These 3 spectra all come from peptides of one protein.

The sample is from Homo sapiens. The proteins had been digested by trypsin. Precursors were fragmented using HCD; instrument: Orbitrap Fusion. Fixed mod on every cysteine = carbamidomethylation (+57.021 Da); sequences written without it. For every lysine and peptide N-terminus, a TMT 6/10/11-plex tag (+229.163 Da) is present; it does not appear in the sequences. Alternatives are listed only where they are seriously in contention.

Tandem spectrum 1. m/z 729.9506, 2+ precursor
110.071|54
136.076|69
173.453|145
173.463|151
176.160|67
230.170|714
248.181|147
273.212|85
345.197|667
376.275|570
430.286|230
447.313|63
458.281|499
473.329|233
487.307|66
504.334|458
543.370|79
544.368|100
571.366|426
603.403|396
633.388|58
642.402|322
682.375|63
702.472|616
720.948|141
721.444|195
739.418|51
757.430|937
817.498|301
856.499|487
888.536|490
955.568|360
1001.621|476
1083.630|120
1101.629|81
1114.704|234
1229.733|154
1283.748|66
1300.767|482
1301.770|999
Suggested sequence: DILADVVQK (0.99)
Ions assigned: 757.430 = b5 | 230.170 = tag ion | 345.197 = b1 | 702.472 = y4 | 376.275 = y1 | 458.281 = b2 | 888.536 = y6 | 856.499 = b6 | 1001.621 = y7 | 504.334 = y2 | 571.366 = b3 | 603.403 = y3 | 955.568 = b7 | 642.402 = b4 | 817.498 = y5 | 1114.704 = y8 | 430.286 = a2 | 721.444 = p-NH3++ | 720.948 = p-H2O++ | 1083.630 = b8 | 543.370 = a3 | 487.307 = y2-NH3 | 739.418 = b5-H2O

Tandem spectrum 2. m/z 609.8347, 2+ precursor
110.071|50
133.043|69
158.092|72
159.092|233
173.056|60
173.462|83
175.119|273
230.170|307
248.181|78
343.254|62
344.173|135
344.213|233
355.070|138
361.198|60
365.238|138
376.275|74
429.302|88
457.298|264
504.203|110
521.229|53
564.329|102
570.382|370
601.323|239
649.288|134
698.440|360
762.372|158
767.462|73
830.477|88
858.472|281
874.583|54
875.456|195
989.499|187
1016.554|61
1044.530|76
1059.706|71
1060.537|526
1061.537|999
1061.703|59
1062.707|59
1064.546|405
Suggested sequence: NLIQCWR (0.99)
Ions assigned: 570.382 = b3 | 698.440 = b4 | 230.170 = tag ion | 858.472 = b5 | 175.119 = y1 | 457.298 = b2 | 601.323 = p-NH3++ | 159.092 = W immonium | 344.213 = b1 | 875.456 = y6 | 762.372 = y5 | 344.173 = y2-NH3 | 649.288 = y4 | 504.203 = y3-NH3 | 830.477 = a5 | 429.302 = a2 | 158.092 = y1-NH3 | 133.043 = C(cam) immonium | 361.198 = y2 | 521.229 = y3

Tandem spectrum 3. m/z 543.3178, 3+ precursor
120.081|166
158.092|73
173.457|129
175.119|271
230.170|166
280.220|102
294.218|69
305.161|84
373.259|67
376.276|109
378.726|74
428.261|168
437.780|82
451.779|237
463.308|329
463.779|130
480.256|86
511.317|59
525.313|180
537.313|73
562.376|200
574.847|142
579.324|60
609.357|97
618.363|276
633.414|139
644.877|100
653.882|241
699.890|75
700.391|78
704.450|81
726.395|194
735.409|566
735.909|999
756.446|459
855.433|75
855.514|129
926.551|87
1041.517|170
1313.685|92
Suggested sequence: KWEFVSAFR (0.99)
Ions assigned: 618.363 = b6++ | 175.119 = y1 | 653.882 = b7++ | 451.779 = b3++ | 726.395 = y6 | 525.313 = b4++ | 1041.517 = y8 | 230.170 = tag ion | 120.081 = F immonium | 574.847 = b5++ | 644.877 = b7-H2O++ | 609.357 = b6-H2O++ | 480.256 = y4 | 305.161 = y2-NH3 | 855.433 = y7 | 158.092 = y1-NH3 | 537.313 = p-H2O+++ | 294.218 = b1++ | 579.324 = y5
Likely co-fragmented peptide: DLLAGGVAAAVSK, charge 3, m/z 544.01; its peaks: 376.276 = y1 | 463.308 = y2 | 562.376 = y3 | 633.414 = y4 | 704.450 = y5 | 756.446 = b6 | 855.514 = b7 | 926.551 = b8

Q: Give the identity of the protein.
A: Aldehyde oxidase (AOX1, Q06278).

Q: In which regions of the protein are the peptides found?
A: DILADVVQK (317-325), KWEFVSAFR (421-429), NLIQCWR (972-978).

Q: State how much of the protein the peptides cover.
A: Out of 1338 residues, 25; that is 2%.